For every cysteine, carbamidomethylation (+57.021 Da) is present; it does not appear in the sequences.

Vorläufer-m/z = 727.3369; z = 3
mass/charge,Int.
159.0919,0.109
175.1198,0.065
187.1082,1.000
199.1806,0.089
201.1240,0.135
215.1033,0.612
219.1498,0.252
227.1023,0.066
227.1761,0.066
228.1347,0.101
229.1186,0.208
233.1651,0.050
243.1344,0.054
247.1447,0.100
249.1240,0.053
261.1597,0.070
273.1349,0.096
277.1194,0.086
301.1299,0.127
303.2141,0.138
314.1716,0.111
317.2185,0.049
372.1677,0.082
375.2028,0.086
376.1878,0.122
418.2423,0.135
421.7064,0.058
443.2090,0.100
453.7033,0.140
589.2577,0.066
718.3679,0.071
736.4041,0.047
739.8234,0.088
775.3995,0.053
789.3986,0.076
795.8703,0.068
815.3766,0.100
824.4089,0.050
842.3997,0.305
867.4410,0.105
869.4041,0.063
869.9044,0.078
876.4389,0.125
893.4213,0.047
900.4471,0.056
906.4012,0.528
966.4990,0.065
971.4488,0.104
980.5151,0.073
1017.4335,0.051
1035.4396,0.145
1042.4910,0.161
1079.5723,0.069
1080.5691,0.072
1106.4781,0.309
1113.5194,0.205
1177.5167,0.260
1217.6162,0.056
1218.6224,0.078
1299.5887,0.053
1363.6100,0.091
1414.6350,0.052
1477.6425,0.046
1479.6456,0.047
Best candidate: DVVEFLNWAAEPEM[Oxidation]DDRK (prob. 99%)
Mods: oxidation on M14 | Formula: C95H142N24O33S | Monoisotopic mass: 2178.9892 Da | Explained intensity: 72% | Bonds covered: 12 of 17 | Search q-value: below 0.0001 | From protein: quinol--cytochrome-c reductase (FUG_LOCUS145488, A0A4E9DXK9) | Species: Gibberella zeae | Neutral mass: 2178.989 Da | Order not fixed by the main ion series: D1-V2, P12-D15, R17-K18
Ions assigned: 159.0919 is W immonium | 187.1082 is a(2) | 201.1240 is VE-CO internal | 215.1033 is b(2) | 227.1023 is EP internal | 228.1347 is LN internal | 229.1186 is VE internal | 233.1651 is FL-CO internal | 249.1240 is EF-CO internal | 261.1597 is FL internal | 273.1349 is NW-CO internal | 277.1194 is EF internal | 301.1299 is NW internal | 303.2141 is y(2) | 314.1716 is b(3) | 372.1677 is NWA internal | 375.2028 is FLN internal | 376.1878 is VEF internal | 418.2423 is y(3) | 421.7064 is y(7)-CH4SO++ | 443.2090 is b(4) | 453.7033 is y(7)++ | 589.2577 is y(10)++ | 795.8703 is y(13)++ | 842.3997 is y(7)-CH4SO | 869.4041 is y(14)++ | 869.9044 is y(14)++ isotope | 906.4012 is y(7) | 971.4488 is y(8)-CH4SO | 1035.4396 is y(8) | 1106.4781 is y(9) | 1113.5194 is y(10)-CH4SO | 1177.5167 is y(10) | 1363.6100 is y(11) | 1477.6425 is y(12)

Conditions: Source organism: Fusarium graminearum. Sample conditions: extract: stress granule-enriched fraction. The proteins underwent trypsin digestion. Tandem mass spectra were obtained on Q Exactive.